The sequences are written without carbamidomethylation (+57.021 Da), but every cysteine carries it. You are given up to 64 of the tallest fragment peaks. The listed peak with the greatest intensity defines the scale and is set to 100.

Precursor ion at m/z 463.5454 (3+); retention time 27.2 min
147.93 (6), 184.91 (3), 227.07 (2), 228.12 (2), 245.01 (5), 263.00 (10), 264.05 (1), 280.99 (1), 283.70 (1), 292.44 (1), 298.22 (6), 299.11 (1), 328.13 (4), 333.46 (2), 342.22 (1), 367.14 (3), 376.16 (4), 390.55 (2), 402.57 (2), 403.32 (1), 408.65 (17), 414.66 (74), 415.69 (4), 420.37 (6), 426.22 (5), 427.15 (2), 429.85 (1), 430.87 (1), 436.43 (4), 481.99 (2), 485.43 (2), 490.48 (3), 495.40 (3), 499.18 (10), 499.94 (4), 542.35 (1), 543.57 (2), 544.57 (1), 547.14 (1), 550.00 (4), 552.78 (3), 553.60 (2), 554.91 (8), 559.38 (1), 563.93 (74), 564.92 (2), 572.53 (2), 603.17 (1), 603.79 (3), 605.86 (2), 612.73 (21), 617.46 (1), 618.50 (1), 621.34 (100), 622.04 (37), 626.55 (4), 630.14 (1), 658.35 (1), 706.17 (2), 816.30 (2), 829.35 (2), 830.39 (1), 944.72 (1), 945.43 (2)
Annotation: {"147.93": "y1", "245.01": "y2-H2O", "263.00": "y2", "408.65": "b11-H2O+++", "414.66": "b11+++", "420.37": "b7++", "426.22": "b3", "499.18": "b9++", "550.00": "y5", "563.93": "b10++", "612.73": "b11-NH3++ or b11-H2O++", "621.34": "b11++", "626.55": "y11++", "706.17": "y6"}
Candidate: HCKSAVRSAEDE
Estimated probability: 99%
Lower-ranked matches: none
Modifications: only the fixed ones; Elemental formula: C54H89N19O22S; Precursor mass error: -0.5 ppm; Share of listed intensity explained: 70%; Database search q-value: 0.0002; From protein: Meiotically up-regulated gene 64 protein (mug64, Q10253); Location: 227-238; Neutral mass: 1387.614 Da; Order taken from the database: C2-K3, S4-V6, S8-A9

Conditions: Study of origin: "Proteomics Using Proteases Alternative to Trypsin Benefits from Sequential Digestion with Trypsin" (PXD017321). Source organism: Schizosaccharomyces pombe OY26. The sample: strain: oy26; material: whole cell lysate; extract: in-gel digest with GluC. Peptides were produced with Glu-C as the protease. Fragmentation: CID; instrument: LTQ Orbitrap Elite. MS2 resolution: low (0.5 m/z tolerance).